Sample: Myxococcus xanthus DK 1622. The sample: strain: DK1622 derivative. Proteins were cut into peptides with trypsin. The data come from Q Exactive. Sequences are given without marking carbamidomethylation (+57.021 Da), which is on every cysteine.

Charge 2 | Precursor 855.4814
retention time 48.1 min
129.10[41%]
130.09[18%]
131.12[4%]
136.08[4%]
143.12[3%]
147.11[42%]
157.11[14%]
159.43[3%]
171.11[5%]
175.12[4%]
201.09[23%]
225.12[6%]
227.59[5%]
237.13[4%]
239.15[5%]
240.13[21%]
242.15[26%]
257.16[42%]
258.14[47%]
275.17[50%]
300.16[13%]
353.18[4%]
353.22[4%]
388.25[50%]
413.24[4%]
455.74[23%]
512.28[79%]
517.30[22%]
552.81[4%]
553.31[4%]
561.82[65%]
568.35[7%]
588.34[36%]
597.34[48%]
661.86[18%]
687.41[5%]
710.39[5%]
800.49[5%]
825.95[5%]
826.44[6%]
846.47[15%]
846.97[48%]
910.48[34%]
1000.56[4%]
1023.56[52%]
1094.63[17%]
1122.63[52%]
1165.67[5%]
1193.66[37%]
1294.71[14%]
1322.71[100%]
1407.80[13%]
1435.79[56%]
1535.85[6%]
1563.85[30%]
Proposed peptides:
* RPVQTQAELVAELQK (confidence 0.99)
Elemental formula: C74H128N22O24 | Precursor error: +0.6 ppm | Bond coverage: 8 of 14 | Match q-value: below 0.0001 | Protein's organism: Myxococcus xanthus | Measured neutral mass: 1708.948 Da | Order not fixed by the main ion series: R1-Q6, A7-E8
Labelled peaks: 1322.71 (b12), 512.28 (b9²⁺), 561.82 (b10²⁺), 1435.79 (b13), 1023.56 (b9), 1122.63 (b10), 275.17 (y2), 388.25 (y3), 597.34 (b11²⁺), 846.97 (parent-NH3²⁺), 258.14 (y2-NH3), 257.16 (y2-H2O), 147.11 (y1), 129.10 (y1-H2O), 1193.66 (b11), 588.34 (y5), 910.48 (b8), 1563.85 (b14), 242.15 (internal LQ), 201.09 (internal AE), 455.74 (b8²⁺), 517.30 (y4), 130.09 (y1-NH3), 661.86 (b12²⁺), 1094.63 (a10), 846.47 (parent-H2O²⁺), 1294.71 (a12), 1407.80 (a13), 300.16 (internal VAE), 1535.85 (y14-H2O), 687.41 (y6), 171.11 (internal VA), 1165.67 (a11), 800.49 (y7), 710.39 (b6), 413.24 (internal AELV), 553.31 (b10-NH3²⁺), 1000.56 (y9), 552.81 (b10-H2O²⁺), 237.13 (b2-NH3), 143.12 (internal VA-CO)